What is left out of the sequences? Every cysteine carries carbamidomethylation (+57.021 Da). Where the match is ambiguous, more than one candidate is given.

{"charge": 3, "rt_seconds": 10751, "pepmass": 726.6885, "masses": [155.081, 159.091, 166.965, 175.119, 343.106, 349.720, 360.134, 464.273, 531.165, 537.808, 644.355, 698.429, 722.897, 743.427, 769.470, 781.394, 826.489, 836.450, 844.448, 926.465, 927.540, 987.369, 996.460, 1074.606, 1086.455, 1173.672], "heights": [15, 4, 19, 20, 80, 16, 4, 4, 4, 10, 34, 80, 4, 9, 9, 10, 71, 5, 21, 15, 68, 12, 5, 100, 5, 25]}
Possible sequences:
1) QACMGWEAAVFTGAPQLGKR: high
Modified residues: only the fixed ones; Molecular formula: C95H148N28O27S2; Precursor error: -3.4 ppm; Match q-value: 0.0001; Protein match: Ribosomal RNA large subunit methyltransferase K/L (rlmL, Q88L39); Location: 342-361; Observed mass: 2177.044 Da; Residues the ladder does not order: Q1-C3, G5-W6, E7-A9, P15-K19
Fragment annotation: 159.091: imm(W), 175.119: y1, 343.106: b3-NH3, 349.720: y6(2+), 360.134: b3, 464.273: y9(2+), 531.165: b5-NH3, 537.808: y10(2+), 698.429: y6, 722.897: y14(2+), 769.470: y7, 826.489: y8, 844.448: y16(2+), 927.540: y9, 987.369: b9-H2O, 1074.606: y10, 1086.455: b10-H2O, 1173.672: y11

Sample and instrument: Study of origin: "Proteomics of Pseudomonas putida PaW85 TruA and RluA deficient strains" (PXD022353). The analysed material came from Pseudomonas putida KT2440. The digesting enzyme was trypsin. Spectrometer: LTQ Orbitrap XL.